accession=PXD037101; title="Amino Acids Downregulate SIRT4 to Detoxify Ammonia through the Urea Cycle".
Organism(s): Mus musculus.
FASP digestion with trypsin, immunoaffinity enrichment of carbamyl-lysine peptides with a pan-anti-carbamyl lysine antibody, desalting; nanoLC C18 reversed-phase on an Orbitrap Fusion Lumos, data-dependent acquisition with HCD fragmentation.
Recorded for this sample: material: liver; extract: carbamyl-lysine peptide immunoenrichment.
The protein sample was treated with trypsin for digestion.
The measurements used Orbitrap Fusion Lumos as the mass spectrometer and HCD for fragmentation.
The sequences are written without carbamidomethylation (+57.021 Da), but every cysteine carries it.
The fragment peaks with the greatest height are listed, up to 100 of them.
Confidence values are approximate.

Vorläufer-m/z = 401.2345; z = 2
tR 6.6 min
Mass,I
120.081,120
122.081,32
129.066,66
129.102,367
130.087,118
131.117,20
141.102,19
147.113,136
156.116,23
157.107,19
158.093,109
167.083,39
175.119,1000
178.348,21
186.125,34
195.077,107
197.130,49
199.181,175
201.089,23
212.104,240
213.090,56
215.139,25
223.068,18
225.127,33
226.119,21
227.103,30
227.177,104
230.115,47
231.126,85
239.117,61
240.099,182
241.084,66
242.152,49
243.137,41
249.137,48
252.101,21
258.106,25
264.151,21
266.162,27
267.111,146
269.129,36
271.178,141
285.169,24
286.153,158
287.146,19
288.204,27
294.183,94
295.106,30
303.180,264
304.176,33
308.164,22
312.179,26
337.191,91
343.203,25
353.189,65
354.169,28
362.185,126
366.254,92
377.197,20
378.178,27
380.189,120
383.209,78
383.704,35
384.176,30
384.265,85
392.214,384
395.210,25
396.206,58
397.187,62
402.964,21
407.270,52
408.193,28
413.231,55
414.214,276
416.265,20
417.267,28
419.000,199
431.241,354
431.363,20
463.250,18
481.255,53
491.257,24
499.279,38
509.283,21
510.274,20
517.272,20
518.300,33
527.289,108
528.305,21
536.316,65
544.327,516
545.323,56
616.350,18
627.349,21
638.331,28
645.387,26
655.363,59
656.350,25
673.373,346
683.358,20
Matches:
  KGVDVQR - 90%
Molecular formula: C33H60N12O11 | Calculated mass: 800.4505 Da | Precursor error: +5.0 ppm | Intensity explained: 26% | From protein: Neuroblastoma amplified sequence (Nbas, E9Q411) | Residues: 1638-1644 | Protein's organism: Mus musculus | Stretches of unproven order: D4-V5
Matched peaks: 175.12 [y1], 303.18 [y2], 517.27 [y4], 616.35 [y5], 673.37 [y6], 337.19 [y6++], 186.13 [b2], 499.28 [b5], 627.35 [b6], 158.09 [y1-NH3], 285.17 [y2-H2O], 286.15 [y2-NH3], 655.36 [y6-H2O], 656.35 [y6-NH3]